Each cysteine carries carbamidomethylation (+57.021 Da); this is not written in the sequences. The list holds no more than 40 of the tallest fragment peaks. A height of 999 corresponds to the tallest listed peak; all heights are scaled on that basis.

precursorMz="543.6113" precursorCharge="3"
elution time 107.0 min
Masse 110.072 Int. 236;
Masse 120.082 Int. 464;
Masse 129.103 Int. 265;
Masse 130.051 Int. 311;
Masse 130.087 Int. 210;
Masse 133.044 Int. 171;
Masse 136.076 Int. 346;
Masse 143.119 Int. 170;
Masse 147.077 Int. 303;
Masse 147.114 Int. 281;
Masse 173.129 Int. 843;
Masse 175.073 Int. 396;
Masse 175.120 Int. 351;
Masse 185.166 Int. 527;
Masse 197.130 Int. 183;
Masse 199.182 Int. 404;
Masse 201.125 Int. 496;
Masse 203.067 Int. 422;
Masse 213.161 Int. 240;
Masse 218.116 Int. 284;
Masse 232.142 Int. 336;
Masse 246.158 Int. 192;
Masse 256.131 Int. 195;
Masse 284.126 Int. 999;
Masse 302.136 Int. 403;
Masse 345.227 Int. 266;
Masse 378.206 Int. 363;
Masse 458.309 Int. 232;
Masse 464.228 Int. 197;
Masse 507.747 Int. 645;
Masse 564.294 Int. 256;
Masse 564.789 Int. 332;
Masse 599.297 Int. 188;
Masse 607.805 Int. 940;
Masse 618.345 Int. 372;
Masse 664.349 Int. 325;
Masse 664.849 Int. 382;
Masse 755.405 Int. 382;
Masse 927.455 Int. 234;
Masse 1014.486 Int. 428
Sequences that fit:
  DSVISLSGDHCIIGR - 99%
Mods: only the fixed ones | Mass error: +8.1 ppm | Share of listed intensity explained: 73% | Cleavages seen: 12 of 14 | Protein match: Superoxide dismutase [Cu-Zn] (SOD1, P00441) | Residues: 102-116 | Species: Homo sapiens | Measured neutral mass: 1627.812 Da | Residues whose order the peaks leave open: D1-S2, G8-D9
Fragment matches: 110.07 = imm H; 133.04 = imm C(cam); 173.13 = int IS-CO; 175.07 = a_2; 175.12 = y_1; 185.17 = int VI-CO; 201.13 = int IS; 203.07 = b_2; 213.16 = int VI; 232.14 = y_2; 284.13 = b_3-H2O; 302.14 = b_3; 345.23 = y_3; 378.21 = y_6^2; 458.31 = y_4; 464.23 = y_8^2; 507.75 = y_9^2; 564.29 = y_10^2; 599.30 = y_11-NH3^2; 607.81 = y_11^2; 618.35 = y_5; 664.35 = y_12^2; 664.85 = y_12^2+i; 755.41 = y_6; 927.46 = y_8; 1014.49 = y_9

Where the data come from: Sampled organism(s): Homo sapiens. Sample details: method: Q Exactive, LC-MS/MS. Fragmentation mode: HCD.